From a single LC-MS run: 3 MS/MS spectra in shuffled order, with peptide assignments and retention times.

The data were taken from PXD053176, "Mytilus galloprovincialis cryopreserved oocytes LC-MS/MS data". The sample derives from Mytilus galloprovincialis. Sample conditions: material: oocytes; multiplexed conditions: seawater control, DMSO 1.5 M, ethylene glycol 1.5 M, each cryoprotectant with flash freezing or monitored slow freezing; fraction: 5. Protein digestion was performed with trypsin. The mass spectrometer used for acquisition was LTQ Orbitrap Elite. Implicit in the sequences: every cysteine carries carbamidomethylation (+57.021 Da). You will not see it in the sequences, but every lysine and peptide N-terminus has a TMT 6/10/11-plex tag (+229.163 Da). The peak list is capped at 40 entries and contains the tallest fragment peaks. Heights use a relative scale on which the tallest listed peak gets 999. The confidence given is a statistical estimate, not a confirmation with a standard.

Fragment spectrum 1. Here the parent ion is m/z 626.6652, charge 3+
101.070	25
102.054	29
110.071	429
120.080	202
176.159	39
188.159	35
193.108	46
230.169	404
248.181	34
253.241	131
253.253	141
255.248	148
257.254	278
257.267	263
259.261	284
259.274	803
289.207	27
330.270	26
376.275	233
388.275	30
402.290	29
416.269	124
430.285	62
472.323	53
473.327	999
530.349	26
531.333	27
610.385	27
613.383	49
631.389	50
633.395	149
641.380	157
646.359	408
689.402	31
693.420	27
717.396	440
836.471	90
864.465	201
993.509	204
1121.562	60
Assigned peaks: y1 +K 376.275, y2 +P 473.327, y3 +H 610.385, b2 +SI 430.285, b3 +T 531.333, b4 +D 646.359, b5 +A 717.396, b6 +F 864.465, b7 +E 993.509, b8 +Q 1121.562, y4-CH4SO 693.420, a1 289.207, a2 402.290, a5 689.402, a6 836.471, immonium Q 101.070, immonium E 102.054, immonium H 110.071, immonium F 120.080, tag ion 230.169
Candidate peptides:
1. SITDAFEQM[Oxidation]HPK, probability 99%
Retention time: 99.1 min

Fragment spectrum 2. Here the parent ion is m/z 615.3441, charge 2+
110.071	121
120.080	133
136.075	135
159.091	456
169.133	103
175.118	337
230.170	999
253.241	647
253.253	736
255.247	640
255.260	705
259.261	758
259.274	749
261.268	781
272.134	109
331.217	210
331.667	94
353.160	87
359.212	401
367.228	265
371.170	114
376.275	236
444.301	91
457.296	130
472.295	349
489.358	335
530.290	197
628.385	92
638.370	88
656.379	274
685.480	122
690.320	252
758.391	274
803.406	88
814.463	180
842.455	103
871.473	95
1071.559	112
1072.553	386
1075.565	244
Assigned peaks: y1 +R 175.118, y6 758.391, y7 +L 871.473, b1 +E 359.212, b2 +L 472.295, b4 +PS 656.379, b5 +W 842.455, y2-NH3 272.134, b4-H2O 638.370, a1 331.217, a2 444.301, a4 628.385, a5 814.463, internal-PSW-H2O 353.160, internal-PSW 371.170, immonium W 159.091, tag ion 230.170
Candidate peptides:
1. ELPSWVNR, probability 99%
Retention time: 113.0 min

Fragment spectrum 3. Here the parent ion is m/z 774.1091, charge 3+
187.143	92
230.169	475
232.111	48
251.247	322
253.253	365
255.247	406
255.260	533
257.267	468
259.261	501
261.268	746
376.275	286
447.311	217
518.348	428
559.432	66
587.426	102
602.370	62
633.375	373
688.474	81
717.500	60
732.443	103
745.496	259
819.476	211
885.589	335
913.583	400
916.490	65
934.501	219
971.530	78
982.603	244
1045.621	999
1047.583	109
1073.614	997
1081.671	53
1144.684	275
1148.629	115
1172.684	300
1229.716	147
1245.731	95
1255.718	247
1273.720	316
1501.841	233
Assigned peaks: y1 +K 376.275, y2 +A 447.311, y3 +A 518.348, y4 +D 633.375, y5 +V 732.443, y6 +S 819.476, y7 +D 934.501, y8 +L 1047.583, y9 +T 1148.629, b1 +K 587.426, b2 +T 688.474, b3 +G 745.496, b5 +PA 913.583, b6 +C 1073.614, b7 +V 1172.684, b8 +T 1273.720, b10 +LD 1501.841, y7-H2O 916.490, b8-H2O 1255.718, a1 559.432, a3 717.500, a5 885.589, a6 1045.621, a7 1144.684, a8 1245.731, tag ion 230.169
Candidate peptides:
1. KTGPACVTLDSVDAAK, probability 99%
Retention time: 104.4 min